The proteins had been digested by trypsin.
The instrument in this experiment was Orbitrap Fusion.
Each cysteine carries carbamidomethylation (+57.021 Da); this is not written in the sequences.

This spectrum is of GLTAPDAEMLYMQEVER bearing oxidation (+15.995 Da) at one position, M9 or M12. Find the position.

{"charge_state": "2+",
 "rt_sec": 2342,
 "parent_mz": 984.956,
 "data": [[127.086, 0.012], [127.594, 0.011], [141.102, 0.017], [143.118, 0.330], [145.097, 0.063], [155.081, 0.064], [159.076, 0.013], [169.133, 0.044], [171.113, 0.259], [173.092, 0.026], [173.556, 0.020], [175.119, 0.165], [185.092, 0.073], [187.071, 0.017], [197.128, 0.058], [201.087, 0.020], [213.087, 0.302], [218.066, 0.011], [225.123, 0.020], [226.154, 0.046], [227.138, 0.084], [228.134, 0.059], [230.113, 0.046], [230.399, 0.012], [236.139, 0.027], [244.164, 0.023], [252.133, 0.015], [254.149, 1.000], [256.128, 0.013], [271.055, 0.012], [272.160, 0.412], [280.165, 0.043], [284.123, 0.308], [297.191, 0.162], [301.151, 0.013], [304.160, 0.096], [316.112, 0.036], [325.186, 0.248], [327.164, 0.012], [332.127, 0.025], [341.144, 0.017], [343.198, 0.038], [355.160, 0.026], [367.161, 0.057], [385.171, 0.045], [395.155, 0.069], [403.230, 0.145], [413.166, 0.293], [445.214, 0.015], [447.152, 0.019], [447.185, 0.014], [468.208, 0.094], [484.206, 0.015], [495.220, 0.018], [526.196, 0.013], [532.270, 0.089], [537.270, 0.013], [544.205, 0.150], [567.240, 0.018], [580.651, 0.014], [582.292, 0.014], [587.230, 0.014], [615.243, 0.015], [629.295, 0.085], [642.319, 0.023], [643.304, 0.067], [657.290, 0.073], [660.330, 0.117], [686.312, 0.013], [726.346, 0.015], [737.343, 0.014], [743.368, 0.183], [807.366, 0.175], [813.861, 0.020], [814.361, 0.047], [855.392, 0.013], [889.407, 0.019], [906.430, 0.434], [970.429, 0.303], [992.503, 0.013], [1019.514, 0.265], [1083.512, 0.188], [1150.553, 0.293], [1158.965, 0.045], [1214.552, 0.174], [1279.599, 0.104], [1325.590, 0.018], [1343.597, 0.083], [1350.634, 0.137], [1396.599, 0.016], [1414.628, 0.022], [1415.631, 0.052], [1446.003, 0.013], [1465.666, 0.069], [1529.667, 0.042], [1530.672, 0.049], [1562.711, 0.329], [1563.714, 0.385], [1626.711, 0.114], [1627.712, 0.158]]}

The modification lies on M12, hence GLTAPDAEMLYM(+15.99)QEVER. The modification must be on M12, not on M9, to fit y6 at 807.366, y7 at 970.429 and y8 at 1083.512.

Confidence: firm, 99%
Peak identities: b3-H2O = 254.15, y7-CH4SO = 906.43, b3 = 272.16, y13-CH4SO iso1 = 1563.71, a2 = 143.12, y13-CH4SO = 1562.71, internal APD = 284.12, y7 = 970.43, internal PD = 213.09, y9-CH4SO = 1150.55, internal PDAE = 413.17, y8-CH4SO = 1019.51, b2 = 171.11, b4-H2O = 325.19, y8 = 1083.51, y6-CH4SO = 743.37, y6 = 807.37, y9 = 1214.55, y1 = 175.12, y13 iso1 = 1627.71, internal PDAEM = 544.21, y3 = 403.23, y11-CH4SO = 1350.63, y5 = 660.33, y13 = 1626.71, y10-CH4SO = 1279.60, y2 = 304.16, y4 = 532.27, y10 = 1343.60, internal PDAEML = 657.29, internal PD-CO = 185.09, y12-CH4SO = 1465.67, y5-NH3 = 643.30, internal TA-H2O = 155.08, internal TA-CO = 145.10, y12 iso1 = 1530.67, internal TAPD = 385.17, y12 = 1529.67, b4 = 343.20, internal DAE = 316.11, internal TA = 173.09, internal APDA = 355.16, internal AEM = 332.13, a3 = 244.16, y5-H2O = 642.32, y11 = 1414.63, y13++ = 813.86, internal AE = 201.09, internal DAEM = 447.15, y10-H2O = 1325.59, internal DA = 187.07, internal AEML = 445.21, b8-H2O = 737.34, b6-H2O = 537.27, internal DA-CO = 159.08